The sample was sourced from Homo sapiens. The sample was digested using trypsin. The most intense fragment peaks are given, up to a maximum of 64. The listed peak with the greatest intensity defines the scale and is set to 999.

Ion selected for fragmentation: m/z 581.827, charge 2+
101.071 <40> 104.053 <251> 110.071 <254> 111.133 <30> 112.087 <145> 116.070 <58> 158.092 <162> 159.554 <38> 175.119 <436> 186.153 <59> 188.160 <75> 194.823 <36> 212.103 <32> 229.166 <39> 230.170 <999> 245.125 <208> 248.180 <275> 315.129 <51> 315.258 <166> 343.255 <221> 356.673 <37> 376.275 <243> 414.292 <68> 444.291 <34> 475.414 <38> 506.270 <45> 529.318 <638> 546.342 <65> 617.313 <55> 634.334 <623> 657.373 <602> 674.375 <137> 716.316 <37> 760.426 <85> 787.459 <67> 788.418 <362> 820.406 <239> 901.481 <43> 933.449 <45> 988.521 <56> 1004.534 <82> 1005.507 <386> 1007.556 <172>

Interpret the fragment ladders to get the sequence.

Precursor neutral mass is 1161.639 Da (m/z 581.827, charge state 2+).

Here is the y series, read from the C-terminus and starting from water plus a proton (19.018):
y1 175.119: +156.101 = R
y ion 506.270: +331.151 = a gap of unknown composition
y ion 634.334: +128.064 = Q
y ion 820.406: +186.072 = possibly W, or A + D, or E + G (order not shown)
Step from the final y ion to the whole peptide (MH+): 342.24 = L/I with the terminal +229.16

The b series is read from the N-terminus and starts from a proton (1.007):
b1 343.255: +342.248 = L/I with the terminal +229.16
b2 414.292: +71.037 = A
b3 529.318: +115.026 = D
b4 657.373: +128.055 = Q
b5 788.418: +131.045 = M
b7 988.521: +200.103 = possibly L/I + S, or T + V (order not shown)
Between the last b ion and the whole peptide (MH+ - H2O): 156.12 = R

From these steps alone: (+229.16)-LADQM{200.103}R. I and L are not distinguished.

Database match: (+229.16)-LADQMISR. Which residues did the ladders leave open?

200.103 = IS (calculated 200.116)
Its calculated mass is 1161.638 Da, and the precursor gives 1161.639.

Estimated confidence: 0.99
Fragment ions: 230.17 (cleaved tag); 529.32 (b3); 634.33 (y5); 657.37 (b4); 175.12 (y1); 788.42 (b5); 104.05 (M immonium); 820.41 (y7); 343.26 (b1); 245.13 (y2-NH3); 315.26 (a1); 158.09 (y1-NH3); 112.09 (R-NH3 immonium); 760.43 (a5); 414.29 (b2); 988.52 (b7); 617.31 (y5-NH3); 315.13 (internal ADQ); 506.27 (y4); 101.07 (Q immonium)